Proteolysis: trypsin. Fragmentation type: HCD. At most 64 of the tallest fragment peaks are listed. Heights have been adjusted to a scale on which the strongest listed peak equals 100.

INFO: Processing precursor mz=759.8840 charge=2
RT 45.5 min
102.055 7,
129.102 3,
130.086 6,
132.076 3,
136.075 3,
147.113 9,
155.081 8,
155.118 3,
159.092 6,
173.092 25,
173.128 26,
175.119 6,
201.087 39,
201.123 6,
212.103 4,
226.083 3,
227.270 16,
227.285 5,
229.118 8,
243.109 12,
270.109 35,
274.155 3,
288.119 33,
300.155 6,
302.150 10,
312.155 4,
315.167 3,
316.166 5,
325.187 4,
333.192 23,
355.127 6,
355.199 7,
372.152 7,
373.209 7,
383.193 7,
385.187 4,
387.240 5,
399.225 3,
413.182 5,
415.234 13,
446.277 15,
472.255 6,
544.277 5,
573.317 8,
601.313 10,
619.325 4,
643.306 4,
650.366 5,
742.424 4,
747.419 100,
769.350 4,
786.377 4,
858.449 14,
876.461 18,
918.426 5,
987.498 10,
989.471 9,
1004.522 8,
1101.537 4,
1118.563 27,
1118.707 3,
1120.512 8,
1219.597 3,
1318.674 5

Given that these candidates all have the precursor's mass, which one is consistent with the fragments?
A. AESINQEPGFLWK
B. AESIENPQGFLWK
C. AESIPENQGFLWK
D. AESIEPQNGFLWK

A, namely AESINQEPGFLWK. Looking at matched b and y ions, we get 12 for A, 8 for B, 8 for C and 8 for D.

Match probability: 0.99
Marked peaks: 147.113 is y(1); 333.192 is y(2); 446.277 is y(3); 650.366 is y(5); 747.419 is y(6); 876.461 is y(7); 1004.522 is y(8); 1118.563 is y(9); 1318.674 is y(11); 201.087 is b(2); 288.119 is b(3); 643.306 is b(6); 129.102 is y(1)-H2O; 130.086 is y(1)-NH3; 316.166 is y(2)-NH3; 858.449 is y(7)-H2O; 987.498 is y(8)-NH3; 1101.537 is y(9)-NH3; 270.109 is b(3)-H2O; 383.193 is b(4)-H2O; 173.092 is a(2); 155.081 is PG internal; 173.128 is SI-CO internal; 201.123 is SI internal; 243.109 is NQ internal; 302.150 is PGF internal; 315.167 is SIN internal; 372.152 is NQE internal; 415.234 is PGFL internal; 601.313 is PGFLW internal; 102.055 is imm. E; 159.092 is imm. W